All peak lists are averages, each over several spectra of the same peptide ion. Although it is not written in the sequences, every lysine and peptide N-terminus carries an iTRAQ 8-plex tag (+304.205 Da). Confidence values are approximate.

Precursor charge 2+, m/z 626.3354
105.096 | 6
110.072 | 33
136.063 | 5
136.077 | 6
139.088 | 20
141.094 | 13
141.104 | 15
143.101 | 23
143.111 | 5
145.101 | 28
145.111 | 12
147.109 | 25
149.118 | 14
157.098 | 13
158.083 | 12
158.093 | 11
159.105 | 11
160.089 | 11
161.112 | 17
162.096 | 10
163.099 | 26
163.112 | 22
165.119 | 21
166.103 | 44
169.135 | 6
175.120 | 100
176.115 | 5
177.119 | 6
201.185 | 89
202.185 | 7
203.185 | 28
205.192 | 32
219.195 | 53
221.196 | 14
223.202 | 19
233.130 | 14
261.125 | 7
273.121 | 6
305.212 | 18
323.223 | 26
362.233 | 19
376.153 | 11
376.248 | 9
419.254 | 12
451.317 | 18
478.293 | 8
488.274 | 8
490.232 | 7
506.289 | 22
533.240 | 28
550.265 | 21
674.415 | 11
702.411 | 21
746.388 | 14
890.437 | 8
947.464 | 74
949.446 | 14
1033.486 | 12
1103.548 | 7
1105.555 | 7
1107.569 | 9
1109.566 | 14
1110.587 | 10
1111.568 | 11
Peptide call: GGSPVPYDR
Posterior probability: 0.99
Modified residues: only the fixed ones
Calculated mass: 1250.6562 Da
Matched intensity: 27%
Protein: ATP-dependent 6-phosphofructokinase isozyme 1 (pfkA, P0A796)
Residues: 254-262
Order not fixed by the main ion series: P4-V5, P6-D8
Assigned peaks: 136.077 [immonium Y], 158.093 [y1-17], 175.120 [y1], 273.121 [y2-17], 305.212 [cleaved tag], 362.233 [b1], 376.153 [internal PYD], 419.254 [b2], 478.293 [a3], 488.274 [b3-18], 506.289 [b3], 533.240 [y4-17], 550.265 [y4], 674.415 [a5], 702.411 [b5], 746.388 [y6], 890.437 [y8]

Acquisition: Species sampled: Escherichia coli. The peptide ions were fragmented by HCD.